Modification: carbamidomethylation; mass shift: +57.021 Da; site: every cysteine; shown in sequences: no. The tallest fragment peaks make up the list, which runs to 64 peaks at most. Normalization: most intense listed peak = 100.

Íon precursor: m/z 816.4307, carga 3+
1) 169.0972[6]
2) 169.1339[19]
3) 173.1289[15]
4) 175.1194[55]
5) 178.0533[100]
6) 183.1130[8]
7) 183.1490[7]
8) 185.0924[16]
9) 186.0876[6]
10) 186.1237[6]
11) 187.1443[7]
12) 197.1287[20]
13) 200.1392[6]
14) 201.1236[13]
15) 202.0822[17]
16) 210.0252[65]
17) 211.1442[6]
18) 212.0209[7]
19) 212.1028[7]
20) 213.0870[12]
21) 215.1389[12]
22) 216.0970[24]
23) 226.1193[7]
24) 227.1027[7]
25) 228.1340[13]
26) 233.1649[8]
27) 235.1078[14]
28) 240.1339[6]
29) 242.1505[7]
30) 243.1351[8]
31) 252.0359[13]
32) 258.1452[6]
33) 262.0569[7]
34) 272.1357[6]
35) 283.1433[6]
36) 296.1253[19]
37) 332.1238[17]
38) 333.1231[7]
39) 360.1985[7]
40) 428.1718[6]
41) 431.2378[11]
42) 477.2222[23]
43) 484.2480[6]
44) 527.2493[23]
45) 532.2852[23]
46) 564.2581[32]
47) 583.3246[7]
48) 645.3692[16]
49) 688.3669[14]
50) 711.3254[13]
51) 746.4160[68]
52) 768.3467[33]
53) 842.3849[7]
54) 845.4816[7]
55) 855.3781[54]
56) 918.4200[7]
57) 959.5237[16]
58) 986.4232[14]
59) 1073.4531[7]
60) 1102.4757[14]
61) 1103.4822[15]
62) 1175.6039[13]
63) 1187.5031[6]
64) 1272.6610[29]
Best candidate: IFTASSVSSVPVPSENVTITAGQR (probable, 90%)
Modified residues: none; Error: -0.0 ppm; Share of listed intensity explained: 25%; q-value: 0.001; Precursor neutral mass: 2446.270 Da; Residues whose order the peaks leave open: I1-P13, S14-E15, G22-Q23
Peak identities: 175.12: y1; 233.16: a2; 360.20: y3; 431.24: y4; 527.25: internal PSENV; 532.29: y5; 645.37: y6; 688.37: b7-H2O; 746.42: y7; 845.48: y8; 959.52: y9; 1175.60: y11

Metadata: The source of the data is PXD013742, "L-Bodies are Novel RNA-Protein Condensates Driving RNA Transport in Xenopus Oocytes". The sample derives from Xenopus laevis. Conditions of this sample: material: oocyte lysate, cross-linked, size-exclusion void-volume fractions; time: stage II oocyte. The protease used was trypsin. The mass spectrometer used for acquisition was Q Exactive.